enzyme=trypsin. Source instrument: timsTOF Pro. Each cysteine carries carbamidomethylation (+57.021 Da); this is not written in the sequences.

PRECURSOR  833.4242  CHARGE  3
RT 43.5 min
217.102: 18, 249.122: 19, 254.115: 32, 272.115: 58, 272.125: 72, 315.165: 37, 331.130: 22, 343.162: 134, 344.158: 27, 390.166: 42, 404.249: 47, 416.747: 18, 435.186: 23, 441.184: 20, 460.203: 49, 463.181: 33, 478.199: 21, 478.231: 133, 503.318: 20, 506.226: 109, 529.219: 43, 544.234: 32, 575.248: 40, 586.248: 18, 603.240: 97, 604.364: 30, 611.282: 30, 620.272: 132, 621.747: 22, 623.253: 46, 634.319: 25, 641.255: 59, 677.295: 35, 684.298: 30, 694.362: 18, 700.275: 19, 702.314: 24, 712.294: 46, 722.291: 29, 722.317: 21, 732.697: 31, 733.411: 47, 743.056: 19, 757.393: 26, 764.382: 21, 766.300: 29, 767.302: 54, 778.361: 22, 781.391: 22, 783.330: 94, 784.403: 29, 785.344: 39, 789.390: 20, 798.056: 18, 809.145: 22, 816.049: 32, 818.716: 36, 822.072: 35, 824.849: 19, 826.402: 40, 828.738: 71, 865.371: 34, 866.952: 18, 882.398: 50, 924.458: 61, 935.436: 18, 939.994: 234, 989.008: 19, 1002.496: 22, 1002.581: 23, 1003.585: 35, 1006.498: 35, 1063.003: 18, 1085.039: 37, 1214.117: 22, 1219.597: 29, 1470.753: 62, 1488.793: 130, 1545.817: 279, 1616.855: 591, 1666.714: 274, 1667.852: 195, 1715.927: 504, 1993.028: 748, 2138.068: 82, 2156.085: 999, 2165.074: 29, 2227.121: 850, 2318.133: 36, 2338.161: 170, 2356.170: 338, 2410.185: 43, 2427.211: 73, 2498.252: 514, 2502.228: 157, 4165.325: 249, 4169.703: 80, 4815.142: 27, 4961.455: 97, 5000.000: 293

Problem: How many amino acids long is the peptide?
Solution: 24 residues long.

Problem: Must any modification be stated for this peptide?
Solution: No modifications to list.

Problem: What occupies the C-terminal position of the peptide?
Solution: Residue: lysine (K).

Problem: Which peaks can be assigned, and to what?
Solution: 254.115 b3-H2O, 272.125 b3, 315.165 a4, 343.162 b4, 404.249 y3, 416.747 y7++, 435.186 internal-AEAY, 478.231 a5, 503.318 y4, 506.226 b5, 603.240 b6-NH3, 604.364 y5, 620.272 b6, 733.411 y6, 766.300 b7-NH3, 783.330 b7, 865.371 b8-NH3, 882.398 b8, 935.436 b9-H2O, 939.994 y18++, 1002.581 y9, 1214.117 y23++, 1488.793 y14, 1545.817 y15, 1616.855 y16, 1715.927 y17, 1993.028 y19, 2138.068 y20-H2O, 2156.085 y20, 2227.121 y21, 2338.161 y22-H2O, 2356.170 y22, 2410.185 y23-NH3, 2427.211 y23, 2498.252 precursor

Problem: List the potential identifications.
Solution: AAEAYNYVAGGEDGKGLVETVKEK 99%

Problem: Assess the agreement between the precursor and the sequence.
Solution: Theoretical m/z = 833.4185, thus error = +6.8 ppm.

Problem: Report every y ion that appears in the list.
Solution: y3, y4, y5, y6, y7, y9, y14, y15, y16, y17, y18, y19, y20, y21, y22 and y23.